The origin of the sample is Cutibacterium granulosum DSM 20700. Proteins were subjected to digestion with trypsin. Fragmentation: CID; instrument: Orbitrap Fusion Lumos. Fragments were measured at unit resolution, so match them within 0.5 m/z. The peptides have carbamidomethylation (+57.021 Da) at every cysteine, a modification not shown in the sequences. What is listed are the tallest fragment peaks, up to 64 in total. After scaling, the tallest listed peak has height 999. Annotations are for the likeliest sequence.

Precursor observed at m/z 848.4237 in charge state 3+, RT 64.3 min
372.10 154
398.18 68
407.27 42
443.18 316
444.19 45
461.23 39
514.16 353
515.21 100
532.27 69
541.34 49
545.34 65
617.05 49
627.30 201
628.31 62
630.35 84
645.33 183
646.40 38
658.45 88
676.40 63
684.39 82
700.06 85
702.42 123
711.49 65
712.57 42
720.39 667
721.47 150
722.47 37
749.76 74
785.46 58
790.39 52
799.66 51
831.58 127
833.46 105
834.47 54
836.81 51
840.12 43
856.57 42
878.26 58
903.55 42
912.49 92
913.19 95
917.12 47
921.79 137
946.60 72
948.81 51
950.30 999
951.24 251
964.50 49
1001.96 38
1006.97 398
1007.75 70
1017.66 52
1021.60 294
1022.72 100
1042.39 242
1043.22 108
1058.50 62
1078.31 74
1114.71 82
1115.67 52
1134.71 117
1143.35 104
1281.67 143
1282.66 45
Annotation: y3+ (407.27) | y6+ (720.39) | y7+ (833.46) | y8+ (946.60) | y9+ (1017.66) | y10+ (1114.71) | y12++ (700.06) | y15++ (878.26) | y16++ (921.79) | y17++ (950.30) | y18++ (1006.97) | y19++ (1042.39) | y21++ (1143.35) | b4+ (461.23) | b5+ (532.27) | b6+ (645.33) | b3-H2O+ (372.10) | b4-H2O+ (443.18) | b5-H2O+ (514.16) | b6-H2O+ (627.30) | b7-H2O+ (684.39) | b7+ or y6-H2O+ (702.42) | b17++ or y16-H2O++ (912.49) | b4-H2O+ iso1 (444.19) | b5-H2O+ iso1 (515.21) | b6-H2O+ iso1 (628.31) | b6+ iso1 (646.40) | y6+ iso1 (721.47) | y7+ iso1 (834.47) | y10+ iso1 (1115.67)
Best match: EEMAAIGSQEVHFPALLPSEPYK, firm, 99%
Mods: none
Chemical formula: C115H175N27O36S
From protein: Proline--tRNA ligase (proS, U1F940)
Residues: 61-83
Precursor neutral mass: 2542.249 Da